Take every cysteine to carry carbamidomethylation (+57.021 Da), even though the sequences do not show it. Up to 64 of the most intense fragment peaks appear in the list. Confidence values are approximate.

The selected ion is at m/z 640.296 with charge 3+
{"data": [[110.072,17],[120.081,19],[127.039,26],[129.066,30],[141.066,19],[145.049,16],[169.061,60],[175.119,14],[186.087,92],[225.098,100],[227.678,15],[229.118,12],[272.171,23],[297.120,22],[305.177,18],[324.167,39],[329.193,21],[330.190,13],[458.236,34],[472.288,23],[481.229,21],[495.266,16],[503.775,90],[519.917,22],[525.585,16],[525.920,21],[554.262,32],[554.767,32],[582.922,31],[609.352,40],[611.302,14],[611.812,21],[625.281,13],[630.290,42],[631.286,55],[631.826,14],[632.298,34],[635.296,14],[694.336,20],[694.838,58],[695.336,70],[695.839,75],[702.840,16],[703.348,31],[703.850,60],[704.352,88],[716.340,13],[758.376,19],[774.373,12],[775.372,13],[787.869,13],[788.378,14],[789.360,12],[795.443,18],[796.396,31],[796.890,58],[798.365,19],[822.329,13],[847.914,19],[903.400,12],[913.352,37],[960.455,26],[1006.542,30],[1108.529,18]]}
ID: SHVEEDTDPNSVHSIPR
Probability correct: 99%
Formula: C79H123N25O31; Monoisotopic mass: 1917.8817 Da; Backbone bonds with an ion: 9 of 16; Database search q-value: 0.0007; Protein: Fibulin-2 (FBLN2, P98095); Position in protein: 415-431; Organism: Homo sapiens; Observed mass: 1917.866 Da; Residues whose order the peaks leave open: S1-H2, E4-D6, T7-D8, P9-N10, S11-V12, S14-I15
Fragment assignments:
mz,ion
175.119,y1
272.171,y2
472.288,y4
609.352,y5
305.177,y5^2
795.443,y7
1006.542,y9
503.775,y9^2
611.812,y11^2
798.365,y14^2
225.098,b2
324.167,b3
913.352,b8
495.266,y9-NH3^2
789.360,y14-H2O^2
110.072,imm H

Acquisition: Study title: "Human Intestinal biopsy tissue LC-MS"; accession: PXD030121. The sample comes from Homo sapiens. Conditions of this sample: material: colon biopsy tissue; clinical group: severe ulcerative colitis; treatment: none (no infliximab history). The enzyme used for digestion was trypsin. Spectra from Orbitrap Exploris 480, fragmentation method HCD.